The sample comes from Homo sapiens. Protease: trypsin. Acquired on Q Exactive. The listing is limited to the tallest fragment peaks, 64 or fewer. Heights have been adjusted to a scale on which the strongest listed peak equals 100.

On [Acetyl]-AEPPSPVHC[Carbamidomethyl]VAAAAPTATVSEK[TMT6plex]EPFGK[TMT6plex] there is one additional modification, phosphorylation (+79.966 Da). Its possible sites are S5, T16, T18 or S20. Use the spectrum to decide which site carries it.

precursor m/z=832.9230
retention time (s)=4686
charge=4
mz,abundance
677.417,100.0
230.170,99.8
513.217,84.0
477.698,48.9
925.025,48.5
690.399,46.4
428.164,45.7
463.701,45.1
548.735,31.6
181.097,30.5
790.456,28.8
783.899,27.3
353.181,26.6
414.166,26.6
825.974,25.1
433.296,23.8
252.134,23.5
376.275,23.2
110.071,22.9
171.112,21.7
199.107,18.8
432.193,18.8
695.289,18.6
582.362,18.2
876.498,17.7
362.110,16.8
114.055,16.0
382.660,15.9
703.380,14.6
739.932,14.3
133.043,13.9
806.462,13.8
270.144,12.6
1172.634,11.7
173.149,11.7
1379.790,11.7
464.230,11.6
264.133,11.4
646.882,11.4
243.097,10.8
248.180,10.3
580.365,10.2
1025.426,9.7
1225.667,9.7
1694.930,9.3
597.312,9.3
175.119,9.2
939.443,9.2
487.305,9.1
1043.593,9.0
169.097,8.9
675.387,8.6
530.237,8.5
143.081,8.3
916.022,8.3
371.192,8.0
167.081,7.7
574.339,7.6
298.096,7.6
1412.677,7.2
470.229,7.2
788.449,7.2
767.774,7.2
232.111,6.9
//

Modification site S5, peptide [Acetyl]-AEPPS[Phospho]PVHC[Carbamidomethyl]VAAAAPTATVSEK[TMT6plex]EPFGK[TMT6plex]. Ion(s) y12++ at 876.498 and y13++ at 925.025: match for S5, no match for T16. Judged by y10++ at 790.456, y11++ at 825.974 and y13++ at 925.025, the fit is to S5 and not to T18. y8++ at 690.399, y10++ at 790.456 and y13++ at 925.025 will fit S5 but will not fit S20.

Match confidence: confident
Annotated peaks: 677.417 -> y4, 230.170 -> intact tag, 925.025 -> y13++, 690.399 -> y8++, 790.456 -> y10++, 825.974 -> y11++, 433.296 -> y2, 252.134 -> internal-APT-H2O, 376.275 -> y1, 110.071 -> Imm-H, 695.289 -> internal-PPS[Phospho]PVH, 582.362 -> y6++, 876.498 -> y12++, 362.110 -> internal-PPS[Phospho], 114.055 -> b1, 703.380 -> internal-SEK[TMT6plex]E, 739.932 -> y9++, 133.043 -> Imm-C(cam), 806.462 -> y5, 270.144 -> internal-APT, 1379.790 -> y8, 646.882 -> y7++, 243.097 -> b2, 580.365 -> y3, 916.022 -> y13-H2O++, 371.192 -> internal-PTAT, 574.339 -> internal-SEK[TMT6plex], 788.449 -> y5-H2O